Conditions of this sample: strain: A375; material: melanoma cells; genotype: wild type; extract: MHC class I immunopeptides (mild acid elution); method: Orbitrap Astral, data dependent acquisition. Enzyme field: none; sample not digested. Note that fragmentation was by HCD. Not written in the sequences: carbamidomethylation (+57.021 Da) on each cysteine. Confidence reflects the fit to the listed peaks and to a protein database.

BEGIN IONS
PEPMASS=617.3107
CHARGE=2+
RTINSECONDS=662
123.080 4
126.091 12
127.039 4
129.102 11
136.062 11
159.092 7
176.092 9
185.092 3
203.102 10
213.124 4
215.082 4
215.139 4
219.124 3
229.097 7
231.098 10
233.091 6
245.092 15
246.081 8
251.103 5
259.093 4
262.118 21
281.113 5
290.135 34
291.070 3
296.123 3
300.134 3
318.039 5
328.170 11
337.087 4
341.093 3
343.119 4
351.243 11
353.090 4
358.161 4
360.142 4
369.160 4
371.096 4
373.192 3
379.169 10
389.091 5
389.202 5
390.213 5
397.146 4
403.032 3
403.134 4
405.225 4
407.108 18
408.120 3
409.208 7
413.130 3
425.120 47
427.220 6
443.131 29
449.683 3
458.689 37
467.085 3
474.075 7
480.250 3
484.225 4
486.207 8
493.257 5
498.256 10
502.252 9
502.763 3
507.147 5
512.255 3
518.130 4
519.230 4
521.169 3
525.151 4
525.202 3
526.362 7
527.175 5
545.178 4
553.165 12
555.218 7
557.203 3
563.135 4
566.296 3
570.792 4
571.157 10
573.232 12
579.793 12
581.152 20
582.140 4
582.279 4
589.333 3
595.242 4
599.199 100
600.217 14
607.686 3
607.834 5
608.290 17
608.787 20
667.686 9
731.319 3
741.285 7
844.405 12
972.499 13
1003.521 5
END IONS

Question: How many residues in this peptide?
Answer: 10 amino acid residues.

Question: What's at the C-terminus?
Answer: Glycine, i.e. G.

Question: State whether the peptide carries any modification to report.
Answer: No, nothing to report.

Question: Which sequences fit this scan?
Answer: TEEEKNIKWG (0.99)

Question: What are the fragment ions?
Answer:
imm W 159.092
a2 203.102
b2 231.098
y2 262.118
b5-H2O 2+ 300.134
b3 360.142
y3 390.213
y8-H2O 2+ 493.257
b9-H2O 2+ 570.792
b9 2+ 579.793
b6 731.319
b7 844.405
b8 972.499
y8 1003.521

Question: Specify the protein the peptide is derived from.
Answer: Elongation factor Tu, mitochondrial (TUFM, P49411), residues 446 to 455.